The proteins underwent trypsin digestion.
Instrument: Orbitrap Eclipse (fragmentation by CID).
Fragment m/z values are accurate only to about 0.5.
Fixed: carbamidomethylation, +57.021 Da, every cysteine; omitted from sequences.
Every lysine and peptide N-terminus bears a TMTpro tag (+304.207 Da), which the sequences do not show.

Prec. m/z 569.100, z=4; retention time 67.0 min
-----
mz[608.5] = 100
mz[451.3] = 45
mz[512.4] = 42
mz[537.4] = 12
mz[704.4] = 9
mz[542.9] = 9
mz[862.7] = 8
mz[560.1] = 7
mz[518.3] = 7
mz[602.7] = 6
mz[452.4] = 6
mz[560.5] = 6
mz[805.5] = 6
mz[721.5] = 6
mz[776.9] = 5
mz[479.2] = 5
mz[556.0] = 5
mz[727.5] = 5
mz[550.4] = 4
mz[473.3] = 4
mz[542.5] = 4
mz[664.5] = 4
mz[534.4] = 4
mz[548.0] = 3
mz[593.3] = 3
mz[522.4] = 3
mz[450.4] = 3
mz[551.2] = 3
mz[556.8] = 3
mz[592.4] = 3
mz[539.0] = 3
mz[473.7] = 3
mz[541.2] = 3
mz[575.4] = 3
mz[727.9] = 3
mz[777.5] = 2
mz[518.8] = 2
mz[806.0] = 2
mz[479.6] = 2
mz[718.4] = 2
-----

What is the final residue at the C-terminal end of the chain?
That is lysine (K).

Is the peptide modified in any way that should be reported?
No modifications to list.

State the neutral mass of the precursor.
The value is 2272.371 Da, the product of (m/z − 1.00728) and 4.

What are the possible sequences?
  KLWSAGTTVGNVK (very strong)

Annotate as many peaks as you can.
451.3 -> y1 | 704.4 -> y4-NH3 | 452.4 -> y1 13C | 721.5 -> y4 | 550.4 -> y2 | 664.5 -> y3

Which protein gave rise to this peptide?
Zinc metalloproteinase / aureolysin (KY5_6977c, A0A291QKM1), residues 719 to 731.

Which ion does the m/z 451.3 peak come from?
At m/z 451.3 the ion is y1, which denotes the last residue (K), charge 1+.